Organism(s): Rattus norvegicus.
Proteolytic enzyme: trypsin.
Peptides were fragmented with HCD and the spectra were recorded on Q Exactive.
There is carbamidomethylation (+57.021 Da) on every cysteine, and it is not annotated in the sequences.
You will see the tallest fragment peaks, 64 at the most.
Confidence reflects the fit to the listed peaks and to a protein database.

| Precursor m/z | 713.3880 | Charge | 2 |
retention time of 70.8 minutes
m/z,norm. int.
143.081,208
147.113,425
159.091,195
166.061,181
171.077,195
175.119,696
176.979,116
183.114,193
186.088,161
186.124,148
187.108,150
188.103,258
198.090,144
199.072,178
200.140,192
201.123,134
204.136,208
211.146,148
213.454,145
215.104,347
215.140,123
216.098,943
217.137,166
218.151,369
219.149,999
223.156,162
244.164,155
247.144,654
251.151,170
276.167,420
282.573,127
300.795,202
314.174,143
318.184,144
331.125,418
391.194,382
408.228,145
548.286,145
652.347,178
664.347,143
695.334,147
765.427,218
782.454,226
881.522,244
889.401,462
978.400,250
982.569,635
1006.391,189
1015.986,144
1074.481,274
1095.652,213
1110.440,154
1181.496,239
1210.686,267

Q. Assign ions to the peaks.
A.
147.113,y1
218.151,y2
782.454,y7
881.522,y8
982.569,y9
1095.652,y10
1210.686,y11
216.098,b2
331.125,b3
200.140,y2-H2O
201.123,y2-NH3
765.427,y7-NH3
198.090,b2-H2O
199.072,b2-NH3
188.103,a2

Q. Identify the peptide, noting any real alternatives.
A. NTDLTVNSHLIAK (0.99)

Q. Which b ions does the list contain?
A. b2 and b3.